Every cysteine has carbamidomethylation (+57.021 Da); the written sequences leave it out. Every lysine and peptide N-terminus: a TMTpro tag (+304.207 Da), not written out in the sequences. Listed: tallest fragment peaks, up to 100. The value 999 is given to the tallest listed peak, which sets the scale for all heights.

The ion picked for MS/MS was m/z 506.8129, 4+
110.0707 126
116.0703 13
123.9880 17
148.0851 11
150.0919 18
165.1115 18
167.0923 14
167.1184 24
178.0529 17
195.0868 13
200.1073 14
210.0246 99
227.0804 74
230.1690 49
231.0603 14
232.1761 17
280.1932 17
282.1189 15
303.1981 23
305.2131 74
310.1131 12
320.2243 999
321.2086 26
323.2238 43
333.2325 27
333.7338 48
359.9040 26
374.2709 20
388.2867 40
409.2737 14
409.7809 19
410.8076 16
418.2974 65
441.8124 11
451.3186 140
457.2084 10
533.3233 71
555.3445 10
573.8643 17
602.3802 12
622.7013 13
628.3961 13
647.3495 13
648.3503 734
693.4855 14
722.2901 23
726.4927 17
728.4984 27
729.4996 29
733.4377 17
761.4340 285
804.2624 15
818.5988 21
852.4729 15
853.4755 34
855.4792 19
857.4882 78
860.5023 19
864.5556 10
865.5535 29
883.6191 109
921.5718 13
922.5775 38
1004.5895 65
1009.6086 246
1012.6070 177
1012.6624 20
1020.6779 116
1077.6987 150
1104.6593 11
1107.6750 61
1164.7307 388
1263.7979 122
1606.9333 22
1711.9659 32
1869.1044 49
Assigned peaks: {"imm H": 110.07, "internal-GH-28": 167.09, "internal-GH": 195.09, "internal-DD": 231.06, "internal-SGH": 282.12, "intact tag": 305.21, "y(4)^3+": 359.90, "b(1)": 418.30, "y(1)": 451.32, "b(2)": 533.32, "y(5)-18^2+": 573.86, "b(3)": 648.35, "a(4)": 733.44, "b(4)": 761.43, "b(5)": 860.50, "y(2)": 883.62, "y(3)": 1020.68, "y(4)": 1077.70, "y(5)": 1164.73, "y(6)": 1263.80, "y(9)": 1606.93}
Sequence: IDDIVSGHKK
Conf.: 0.99
Chemical formula: C72[13C]21H157N17[15N]6O25 | Monoisotopic mass: 2023.2248 Da | Precursor mass error: -1.1 ppm | Intensity explained: 48% | Backbone bonds with an ion: 9 of 9 | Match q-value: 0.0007 | Protein: T-complex protein 1 subunit gamma (Cct3, Q6P502) | Observed mass: 2023.222 Da

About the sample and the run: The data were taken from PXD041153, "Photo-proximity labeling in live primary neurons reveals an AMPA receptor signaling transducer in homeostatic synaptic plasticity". Taxon: Rattus norvegicus. Photo-proximity labeling with antibody-conjugated flavin photocatalysts was used in live primary rat neurons to biotinylate and recover proteins near the GluA1 subunit of AMPA receptors. Enriched proteins were quantified by TMT multiplexed proteomics to find interactors, leading to a calcium sensor involved in homeostatic plasticity. Antibody-directed photo-proximity biotinylation in live neurons, streptavidin enrichment, digestion, TMT labelling and fractionation; nanoLC C18 120 min gradient on Orbitrap Exploris 480 with FAIMS (-50/-57/-64 V), positive DDA, HCD. Recorded for this sample: material: primary neurons. The peptides result from digestion with trypsin. MS/MS acquired on Orbitrap Exploris 480. Charge deconvolution was applied to those fragments whose charge was readable.